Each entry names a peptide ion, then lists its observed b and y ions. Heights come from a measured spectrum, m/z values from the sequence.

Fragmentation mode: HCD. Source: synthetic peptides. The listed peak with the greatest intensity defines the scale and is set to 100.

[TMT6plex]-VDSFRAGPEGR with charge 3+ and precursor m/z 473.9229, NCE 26
175.12 | 5 y1
229.62 | 3 y4++
232.14 | 43 y2
258.13 | 4 y5++
293.65 | 1 y6++
329.24 | 2 b1
417.74 | 16 b5++
444.27 | 52 b2
453.26 | 3 b6++
458.24 | 7 y4
481.77 | 8 b7++
488.75 | 100 y9++
515.26 | 11 y5
530.29 | 4 b8++
531.30 | 9 b3
546.27 | 4 y10++
586.29 | 15 y6
594.81 | 87 b9++
623.32 | 14 b10++
678.37 | 3 b4

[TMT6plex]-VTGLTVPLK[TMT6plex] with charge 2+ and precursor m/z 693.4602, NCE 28
329.24 | 34 b1
376.28 | 16 y1
430.29 | 11 b2
487.31 | 5 b3
586.41 | 100 y3
600.39 | 19 b4
685.48 | 13 y4
701.44 | 29 b5
786.53 | 19 y5
800.51 | 54 b6
897.56 | 3 b7
899.61 | 3 y6
956.63 | 10 y7
1010.64 | 9 b8
1057.68 | 28 y8

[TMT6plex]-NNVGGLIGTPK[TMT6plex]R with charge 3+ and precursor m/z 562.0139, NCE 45
175.12 | 41 y1
315.22 | 8 y3++
344.21 | 29 b1
365.74 | 2 y4++
394.25 | 3 y5++
450.80 | 4 y6++
458.26 | 63 b2
507.34 | 1 y7++
535.85 | 2 y8++
557.32 | 20 b3
564.36 | 8 y9++
613.89 | 3 y10++
614.35 | 21 b4
629.43 | 12 y3
670.91 | 4 y11++
671.37 | 100 b5
730.48 | 3 y4
755.46 | 9 b11++
784.45 | 43 b6
787.50 | 22 y5
897.54 | 8 b7
900.58 | 12 y6
954.56 | 9 b8
1013.67 | 3 y7
1055.60 | 3 b9
1070.69 | 8 y8
1127.71 | 31 y9
1152.66 | 1 b10
1226.78 | 4 y10
1340.82 | 2 y11

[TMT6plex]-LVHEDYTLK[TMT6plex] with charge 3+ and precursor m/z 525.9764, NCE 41
290.19 | 38 b3++
343.25 | 43 b1
354.72 | 18 b4++
376.28 | 48 y1
412.23 | 72 b5++
442.32 | 100 b2
489.36 | 36 y2
493.76 | 2 b6++
579.38 | 20 b3
590.41 | 29 y3
708.42 | 3 b4
753.47 | 11 y4
823.45 | 9 b5
868.50 | 7 y5
997.54 | 2 y6

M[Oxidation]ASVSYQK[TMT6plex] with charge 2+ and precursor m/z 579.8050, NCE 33
219.08 | 82 b2
306.11 | 29 b3
376.28 | 52 y1
504.33 | 50 y2
667.40 | 40 y3
754.43 | 100 y4
853.50 | 33 y5
940.53 | 24 y6

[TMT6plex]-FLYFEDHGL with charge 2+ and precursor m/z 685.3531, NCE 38
132.10 | 2 y1
189.12 | 3 y2
326.18 | 31 y3
377.24 | 35 b1
441.21 | 8 y4
490.32 | 44 b2
570.25 | 3 y5
591.30 | 23 b7++
619.81 | 14 b8++
653.39 | 67 b3
717.32 | 3 y6
800.45 | 30 b4
880.38 | 3 y7
929.50 | 24 b5
993.47 | 2 y8
1044.52 | 100 b6